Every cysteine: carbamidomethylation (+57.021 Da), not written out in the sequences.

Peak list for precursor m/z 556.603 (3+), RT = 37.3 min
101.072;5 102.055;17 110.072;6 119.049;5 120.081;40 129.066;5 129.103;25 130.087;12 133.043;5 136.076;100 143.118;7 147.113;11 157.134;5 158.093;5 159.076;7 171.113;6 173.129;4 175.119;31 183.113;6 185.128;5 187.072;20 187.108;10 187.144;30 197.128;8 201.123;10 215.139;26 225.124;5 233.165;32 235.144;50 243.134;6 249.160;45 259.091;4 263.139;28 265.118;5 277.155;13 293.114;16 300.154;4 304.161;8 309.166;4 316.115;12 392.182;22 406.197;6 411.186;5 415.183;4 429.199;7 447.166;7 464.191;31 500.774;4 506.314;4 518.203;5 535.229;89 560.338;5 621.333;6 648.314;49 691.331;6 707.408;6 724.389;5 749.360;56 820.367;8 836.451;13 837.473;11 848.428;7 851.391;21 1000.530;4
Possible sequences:
1. VYEIGEEVTLACER - almost certain
Formula: C71H114N18O26S | Intensity explained: 71% | Cleavages seen: 10 of 13 | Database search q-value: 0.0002 | Residues the ladder does not order: V1-Y2, I4-E6
Fragment matches:
immonium Y 136.076
y(4) 535.229
y(6) 749.360
a(2) 235.144
y(5) 648.314
y(1) 175.119
y(3) 464.191
int(TL-CO) 187.144
b(2) 263.139
int(TL) 215.139
b(3) 392.182
int(GE) 187.072
immonium E 102.055
int(YE) 293.114
int(GEE) 316.115
int(VT) 201.123
b(7) 820.367
int(TL-H2O) 197.128
y(2) 304.161
int(IG-CO) 143.118
int(GE-CO) 159.076
y(7) 848.428
int(EIGE) 429.199
y(3)-NH3 447.166
int(VT-H2O) 183.113
int(IG) 171.113
int(EI) 243.134
int(YEI) 406.197
b(6) 691.331
int(LA) 185.128
y(4)-NH3 518.203
int(LA-CO) 157.134
y(1)-NH3 158.093
int(EI-H2O) 225.124
int(YE-CO) 265.118
immonium C(cam) 133.043
int(GEEV) 415.183
int(EIG) 300.154
int(VT-CO) 173.129
int(EE) 259.091

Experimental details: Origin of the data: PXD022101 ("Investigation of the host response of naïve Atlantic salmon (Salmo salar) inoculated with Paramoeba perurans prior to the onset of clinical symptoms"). The sample originates from Salmo salar. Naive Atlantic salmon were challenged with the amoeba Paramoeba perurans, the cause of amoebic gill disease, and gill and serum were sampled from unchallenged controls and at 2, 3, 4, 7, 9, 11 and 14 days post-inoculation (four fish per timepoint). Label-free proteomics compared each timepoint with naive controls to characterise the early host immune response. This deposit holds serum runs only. The sample: material: blood serum. The sample was digested using trypsin. MS instrument: Q Exactive | fragmentation: HCD.